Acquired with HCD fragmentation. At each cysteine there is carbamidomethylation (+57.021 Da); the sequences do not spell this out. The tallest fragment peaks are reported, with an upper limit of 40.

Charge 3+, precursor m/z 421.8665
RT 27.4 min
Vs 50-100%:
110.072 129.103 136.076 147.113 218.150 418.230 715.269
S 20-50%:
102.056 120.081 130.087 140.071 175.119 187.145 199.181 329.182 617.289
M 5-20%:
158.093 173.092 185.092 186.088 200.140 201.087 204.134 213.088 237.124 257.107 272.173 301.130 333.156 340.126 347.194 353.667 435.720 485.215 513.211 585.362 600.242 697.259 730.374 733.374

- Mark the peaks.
  y1 +K 147.113
y2 +A 218.150
y3 +E 347.194
y4 +A 418.230
y7 +SDL 733.374
y8 2+ +H 435.720
y1-H2O 129.103
y1-NH3 130.087
y2-H2O 200.140
y3-H2O 329.182
b2-H2O 213.088
b4-H2O 513.211
b4-H2O 2+ 257.107
b5-H2O 600.242
b6-H2O 715.269
a1 102.056
internal AE-CO 173.092
internal AE 201.087
internal YH 301.130
internal HSD 340.126
immonium H 110.072
immonium Y 136.076

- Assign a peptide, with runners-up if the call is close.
  ETYHSDLAEAK
Estimated confidence: firm, 99%
Competing matches: nothing close

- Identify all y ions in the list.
  y1, y2, y3, y4, y7 and y8.

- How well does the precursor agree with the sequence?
  By calculation the m/z is 421.8666, which means an error of -0.2 ppm.

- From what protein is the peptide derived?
  Ras GTPase-activating-like protein IQGAP1 (IQGAP1, P46940), residues 662 to 672.